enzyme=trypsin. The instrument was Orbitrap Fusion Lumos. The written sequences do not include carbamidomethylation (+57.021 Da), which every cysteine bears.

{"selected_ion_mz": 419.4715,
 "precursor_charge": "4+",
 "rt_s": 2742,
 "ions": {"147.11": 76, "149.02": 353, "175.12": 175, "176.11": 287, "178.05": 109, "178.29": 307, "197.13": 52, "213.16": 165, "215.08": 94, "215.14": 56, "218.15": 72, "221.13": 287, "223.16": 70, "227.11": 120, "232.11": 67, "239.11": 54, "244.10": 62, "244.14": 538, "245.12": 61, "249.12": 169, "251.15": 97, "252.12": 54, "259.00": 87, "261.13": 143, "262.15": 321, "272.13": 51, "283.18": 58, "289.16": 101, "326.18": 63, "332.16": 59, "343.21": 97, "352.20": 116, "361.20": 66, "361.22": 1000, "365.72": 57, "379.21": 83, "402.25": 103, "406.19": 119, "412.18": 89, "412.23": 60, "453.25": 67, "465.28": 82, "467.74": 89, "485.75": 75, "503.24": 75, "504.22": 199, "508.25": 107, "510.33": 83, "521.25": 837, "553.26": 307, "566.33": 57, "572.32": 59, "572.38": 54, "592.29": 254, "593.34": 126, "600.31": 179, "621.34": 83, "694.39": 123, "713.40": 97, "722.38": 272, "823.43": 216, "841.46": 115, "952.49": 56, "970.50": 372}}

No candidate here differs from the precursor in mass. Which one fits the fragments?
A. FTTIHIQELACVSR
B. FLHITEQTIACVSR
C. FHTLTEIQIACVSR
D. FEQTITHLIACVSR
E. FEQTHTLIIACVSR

A - FTTIHIQELACVSR.

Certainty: confident, 99%
Marked peaks:
m/z 175.12: y1
m/z 197.13: TI-H2O internal
m/z 215.14: TI internal
m/z 221.13: a2
m/z 223.16: IH-CO internal
m/z 244.14: y2-H2O
m/z 245.12: y2-NH3
m/z 249.12: b2
m/z 251.15: IH internal
m/z 252.12: y4-H2O++
m/z 261.13: y4++
m/z 262.15: y2
m/z 332.16: b3-H2O
m/z 343.21: y3-H2O
m/z 352.20: TIH internal
m/z 361.22: y3
m/z 379.21: HIQ internal
m/z 412.23: b7-H2O++
m/z 453.25: TTIH internal
m/z 465.28: TIHI internal
m/z 485.75: b8++
m/z 503.24: y4-H2O
m/z 504.22: y4-NH3
m/z 508.25: HIQE internal
m/z 521.25: y4
m/z 572.32: a5
m/z 592.29: y5
m/z 600.31: b5
m/z 713.40: b6
m/z 841.46: b7
m/z 952.49: b8-H2O
m/z 970.50: b8